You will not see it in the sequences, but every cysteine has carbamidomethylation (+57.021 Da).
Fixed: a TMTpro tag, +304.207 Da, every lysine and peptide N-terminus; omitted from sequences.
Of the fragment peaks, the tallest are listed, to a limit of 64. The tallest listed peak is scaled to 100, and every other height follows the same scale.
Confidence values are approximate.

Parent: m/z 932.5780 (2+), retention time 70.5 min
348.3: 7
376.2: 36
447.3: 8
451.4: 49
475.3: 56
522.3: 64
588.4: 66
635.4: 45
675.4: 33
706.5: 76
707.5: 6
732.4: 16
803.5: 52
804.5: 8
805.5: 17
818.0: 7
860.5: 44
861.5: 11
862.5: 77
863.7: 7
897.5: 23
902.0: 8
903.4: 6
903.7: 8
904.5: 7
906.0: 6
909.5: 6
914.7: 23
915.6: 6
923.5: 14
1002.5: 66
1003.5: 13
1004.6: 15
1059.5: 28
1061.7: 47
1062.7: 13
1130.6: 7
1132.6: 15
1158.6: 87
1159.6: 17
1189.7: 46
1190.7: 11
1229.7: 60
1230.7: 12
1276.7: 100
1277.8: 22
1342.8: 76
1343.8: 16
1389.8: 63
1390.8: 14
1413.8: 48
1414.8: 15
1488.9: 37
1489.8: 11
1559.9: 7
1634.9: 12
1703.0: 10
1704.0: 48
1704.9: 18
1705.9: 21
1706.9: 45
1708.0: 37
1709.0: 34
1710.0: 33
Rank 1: AVISGAGAAGVAIAK, 99%
Chemical formula: C71[13C]14H148N18[15N]4O23 | Mass error: -1.3 ppm | Intensity explained: 81% | Cleavages seen: 13 of 14 | Measured neutral mass: 1863.141 Da | Residues whose order the peaks leave open: none
Ions assigned: a1 (348.3), b1 (376.2), a2 (447.3), y1 (451.4), b2 (475.3), y2 (522.3), b3 (588.4), y3 (635.4), b4 (675.4), y4 (706.5), y4 13C (707.5), b5 (732.4), b6 (803.5), b6 13C (804.5), y5 (805.5), b7 (860.5), b7 13C (861.5), y6 (862.5), y6 13C (863.7), precursor-H2O^2 (923.5), b9 (1002.5), b9 13C (1003.5), y8 (1004.6), b10 (1059.5), y9 (1061.7), y9 13C (1062.7), a11 (1130.6), y10 (1132.6), b11 (1158.6), b11 13C (1159.6), y11 (1189.7), y11 13C (1190.7), b12 (1229.7), b12 13C (1230.7), y12 (1276.7), y12 13C (1277.8), b13 (1342.8), b13 13C (1343.8), y13 (1389.8), y13 13C (1390.8), b14 (1413.8), b14 13C (1414.8), y14 (1488.9), y14 13C (1489.8)

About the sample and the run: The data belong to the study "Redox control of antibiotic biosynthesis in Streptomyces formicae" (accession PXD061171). Species sampled: Streptomyces formicae. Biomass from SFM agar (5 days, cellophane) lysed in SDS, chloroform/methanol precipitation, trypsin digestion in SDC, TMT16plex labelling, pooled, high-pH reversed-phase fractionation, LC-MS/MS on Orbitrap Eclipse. Recorded for this sample: material: whole-cell biomass; medium: SFM agar; time: 5 days growth. The protease here was trypsin. These are CID spectra acquired on Orbitrap Eclipse. Fragment m/z values are accurate only to about 0.5.